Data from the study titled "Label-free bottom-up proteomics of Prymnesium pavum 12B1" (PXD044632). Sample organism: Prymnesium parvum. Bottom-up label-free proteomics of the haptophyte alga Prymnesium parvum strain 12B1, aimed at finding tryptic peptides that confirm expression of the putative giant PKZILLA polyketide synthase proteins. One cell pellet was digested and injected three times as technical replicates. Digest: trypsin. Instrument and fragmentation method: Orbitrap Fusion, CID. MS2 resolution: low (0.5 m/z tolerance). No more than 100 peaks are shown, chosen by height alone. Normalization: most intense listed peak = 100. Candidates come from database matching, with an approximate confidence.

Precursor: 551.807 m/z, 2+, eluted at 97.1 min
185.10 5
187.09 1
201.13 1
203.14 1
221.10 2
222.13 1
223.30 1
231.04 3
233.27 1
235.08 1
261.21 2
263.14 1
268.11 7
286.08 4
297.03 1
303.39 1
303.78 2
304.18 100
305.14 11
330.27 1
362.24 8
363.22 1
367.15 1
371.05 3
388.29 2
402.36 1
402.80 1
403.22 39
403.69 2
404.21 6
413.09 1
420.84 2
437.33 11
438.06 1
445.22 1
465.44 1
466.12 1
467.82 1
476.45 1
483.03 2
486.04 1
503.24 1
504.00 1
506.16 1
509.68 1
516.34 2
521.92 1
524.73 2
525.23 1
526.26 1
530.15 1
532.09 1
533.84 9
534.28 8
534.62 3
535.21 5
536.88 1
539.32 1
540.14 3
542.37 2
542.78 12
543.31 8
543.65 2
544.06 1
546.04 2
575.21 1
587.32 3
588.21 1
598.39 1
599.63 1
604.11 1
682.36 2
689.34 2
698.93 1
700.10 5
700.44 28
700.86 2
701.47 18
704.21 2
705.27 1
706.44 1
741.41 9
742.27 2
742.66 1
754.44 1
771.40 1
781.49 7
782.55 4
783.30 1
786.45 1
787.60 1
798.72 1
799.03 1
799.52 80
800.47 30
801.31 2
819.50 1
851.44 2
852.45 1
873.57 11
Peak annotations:
- b2, 261.21
- y3-H2O, 286.08
- y3, 304.18
- b3, 362.24
- b3 M+1, 363.22
- y4, 403.22
- y5, 516.34
- p-H2O(2+), 542.78
- b5, 587.32
- b5 M+1, 588.21
- b6-H2O, 682.36
- b6, 700.44
- y7, 741.41
- y7 M+1, 742.27
- b7-H2O, 781.49
- b7, 799.52
- b7 M+1, 800.47
Suggested sequence: LFTPQLVPST (0.99)
Elemental formula: C52H83N11O15
Calculated mass: 1101.6070 Da
Bonds covered: 5 of 9
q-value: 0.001
Species: Prymnesium parvum
Observed mass: 1101.599 Da
Order taken from the database: L1-F2, P4-Q5, P8-T10